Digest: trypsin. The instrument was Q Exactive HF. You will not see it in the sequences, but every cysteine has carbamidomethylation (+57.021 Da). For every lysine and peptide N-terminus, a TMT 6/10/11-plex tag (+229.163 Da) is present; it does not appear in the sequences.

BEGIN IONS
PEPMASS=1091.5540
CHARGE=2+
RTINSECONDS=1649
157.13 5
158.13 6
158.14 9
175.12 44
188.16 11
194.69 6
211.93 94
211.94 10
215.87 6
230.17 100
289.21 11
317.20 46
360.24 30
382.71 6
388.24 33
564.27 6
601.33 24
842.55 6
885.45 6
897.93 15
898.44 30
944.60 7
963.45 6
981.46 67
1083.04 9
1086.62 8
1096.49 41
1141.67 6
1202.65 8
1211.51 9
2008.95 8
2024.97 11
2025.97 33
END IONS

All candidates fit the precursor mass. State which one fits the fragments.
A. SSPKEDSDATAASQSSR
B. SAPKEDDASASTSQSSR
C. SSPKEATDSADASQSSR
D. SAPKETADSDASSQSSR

B
A count of matched b and y ions gives 3 for A, 10 for B, 3 for C and 7 for D.

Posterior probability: 0.99
Peaks accounted for:
* 175.12 = y1
* 564.27 = y5
* 981.46 = y10
* 1096.49 = y11
* 1211.51 = y12
* 897.93 = y15++
* 317.20 = b1
* 388.24 = b2
* 842.55 = b4
* 1086.62 = b6
* 963.45 = y10-H2O
* 289.21 = a1
* 360.24 = a2
* 1083.04 = precursor-NH3++
* 885.45 = int(PKEDDA)
* 230.17 = tag ion
* 898.44 = y15++ iso1